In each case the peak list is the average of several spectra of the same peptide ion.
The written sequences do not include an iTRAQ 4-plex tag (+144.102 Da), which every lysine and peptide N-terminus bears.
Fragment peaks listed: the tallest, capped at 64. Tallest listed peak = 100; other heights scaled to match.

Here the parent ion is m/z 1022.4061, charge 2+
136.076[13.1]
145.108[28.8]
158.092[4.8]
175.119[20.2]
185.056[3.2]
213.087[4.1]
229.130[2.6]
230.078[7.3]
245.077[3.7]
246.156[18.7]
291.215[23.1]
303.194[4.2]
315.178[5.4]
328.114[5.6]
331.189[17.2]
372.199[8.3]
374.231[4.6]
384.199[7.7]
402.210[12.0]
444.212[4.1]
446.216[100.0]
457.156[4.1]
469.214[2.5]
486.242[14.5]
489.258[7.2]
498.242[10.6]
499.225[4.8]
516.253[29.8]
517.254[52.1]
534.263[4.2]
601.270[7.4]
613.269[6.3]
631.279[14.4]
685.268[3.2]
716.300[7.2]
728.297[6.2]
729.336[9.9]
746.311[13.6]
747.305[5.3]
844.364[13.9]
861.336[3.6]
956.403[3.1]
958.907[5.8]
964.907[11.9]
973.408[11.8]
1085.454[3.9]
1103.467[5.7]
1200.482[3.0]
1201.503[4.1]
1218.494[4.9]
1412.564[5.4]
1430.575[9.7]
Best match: WDAPDDELDNDNSS[Phospho]AR, medium; WDAPDDELDNDNS[Phospho]SAR, very low
The site of the modification is ambiguous.
Labelled peaks for the leading candidate: 145.11 [cleaved tag] | 158.09 [y1-NH3] | 175.12 [y1] | 213.09 [int PD] | 229.13 [y2-NH3] | 230.08 [int DN] | 245.08 [int DE] | 246.16 [y2] | 303.19 [a1] | 315.18 [y3-H3PO4] | 328.11 [int PDD] | 331.19 [b1] | 402.21 [y4-H3PO4] | 446.22 [b2] | 457.16 [int PDDE] | 489.26 [a3] | 516.25 [y5-H3PO4] | 517.25 [b3] | 631.28 [y6-H3PO4] | 685.27 [int PDDELD] | 729.34 [b5] | 844.36 [b6] | 973.41 [b7] | 1200.48 [y10] | 1201.50 [b9] | 1412.56 [b11-H2O] | 1430.58 [b11]

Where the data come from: The analysed material came from Plasmodium falciparum. Peptide fragmentation: HCD.